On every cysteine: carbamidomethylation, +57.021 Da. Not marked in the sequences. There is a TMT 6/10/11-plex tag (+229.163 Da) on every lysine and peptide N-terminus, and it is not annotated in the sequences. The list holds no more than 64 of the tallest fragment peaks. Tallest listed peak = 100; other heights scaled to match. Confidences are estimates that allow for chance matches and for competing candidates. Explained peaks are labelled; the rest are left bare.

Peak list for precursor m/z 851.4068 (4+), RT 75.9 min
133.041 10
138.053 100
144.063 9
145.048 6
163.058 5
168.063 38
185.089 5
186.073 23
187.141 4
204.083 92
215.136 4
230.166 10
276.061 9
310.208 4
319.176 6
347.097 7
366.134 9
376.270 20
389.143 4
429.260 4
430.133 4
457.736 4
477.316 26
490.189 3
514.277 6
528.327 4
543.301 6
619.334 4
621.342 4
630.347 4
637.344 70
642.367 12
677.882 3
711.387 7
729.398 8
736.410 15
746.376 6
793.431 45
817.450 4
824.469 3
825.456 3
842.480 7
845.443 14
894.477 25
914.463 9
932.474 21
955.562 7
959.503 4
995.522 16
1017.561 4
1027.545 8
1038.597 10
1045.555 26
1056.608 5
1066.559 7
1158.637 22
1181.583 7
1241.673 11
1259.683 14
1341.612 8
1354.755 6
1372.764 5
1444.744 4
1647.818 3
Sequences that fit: unassigned
Measured neutral mass: 3401.598 Da

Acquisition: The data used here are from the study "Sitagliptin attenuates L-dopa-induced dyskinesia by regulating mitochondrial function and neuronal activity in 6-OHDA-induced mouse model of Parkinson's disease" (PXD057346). Source organism: Mus musculus. Recorded for this sample: run type: fraction series; material: striatum; mixed conditions: vehicle + L-dopa and sitagliptin + L-dopa; fraction: fraction 07. The digest was prepared with trypsin. The spectra come from Orbitrap Exploris 240, and fragmentation was by HCD.